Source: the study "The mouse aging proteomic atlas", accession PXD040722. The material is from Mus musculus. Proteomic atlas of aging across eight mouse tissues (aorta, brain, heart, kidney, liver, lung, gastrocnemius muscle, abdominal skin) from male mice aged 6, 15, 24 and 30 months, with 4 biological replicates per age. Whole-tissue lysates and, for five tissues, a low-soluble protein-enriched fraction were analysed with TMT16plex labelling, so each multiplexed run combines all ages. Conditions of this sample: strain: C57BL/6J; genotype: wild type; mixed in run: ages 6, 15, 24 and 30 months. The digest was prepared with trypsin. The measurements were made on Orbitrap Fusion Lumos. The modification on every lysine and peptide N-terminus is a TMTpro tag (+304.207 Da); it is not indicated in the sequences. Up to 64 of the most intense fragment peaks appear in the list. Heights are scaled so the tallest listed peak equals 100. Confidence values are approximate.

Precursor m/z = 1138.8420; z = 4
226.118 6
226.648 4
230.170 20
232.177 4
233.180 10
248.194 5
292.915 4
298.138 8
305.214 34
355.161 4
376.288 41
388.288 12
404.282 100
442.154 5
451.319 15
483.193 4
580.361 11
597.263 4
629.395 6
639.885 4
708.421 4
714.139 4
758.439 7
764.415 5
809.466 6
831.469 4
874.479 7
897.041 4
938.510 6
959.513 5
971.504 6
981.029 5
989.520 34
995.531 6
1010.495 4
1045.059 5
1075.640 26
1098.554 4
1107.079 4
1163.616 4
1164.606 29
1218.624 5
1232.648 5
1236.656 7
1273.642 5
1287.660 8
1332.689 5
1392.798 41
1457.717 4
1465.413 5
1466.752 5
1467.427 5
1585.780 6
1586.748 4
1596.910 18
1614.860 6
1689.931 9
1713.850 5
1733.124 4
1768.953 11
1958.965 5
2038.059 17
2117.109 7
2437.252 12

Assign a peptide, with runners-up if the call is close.
VPQESKDPAEGNGAQPEATPGDGDKPEETQEK
Conf.: confident

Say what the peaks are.
- b1, 404.282
- a1, 376.288
- b7, 1392.798
- whole tag, 305.214
- internal PQESKD, 989.520
- y7, 1164.606
- y8, 1596.910
- y13, 2038.059
- y1, 451.319
- y10, 1768.953
- y2, 580.361
- b10, 1689.931
- internal PAE, 298.138
- b4, 758.439
- b15, 2117.109
- y5, 938.510
- b3, 629.395
- internal PQ, 226.118
- y4, 809.466
- internal PGDGD, 442.154
- b13^2, 959.513
- internal ESKD, 764.415
- y17^2, 1218.624
- y18-H2O^2, 1273.642
- internal PQE, 355.161
- y3, 708.421

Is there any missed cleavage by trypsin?
missed=1; after K6.

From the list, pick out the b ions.
b1, b3, b4, b7, b10, b13 and b15.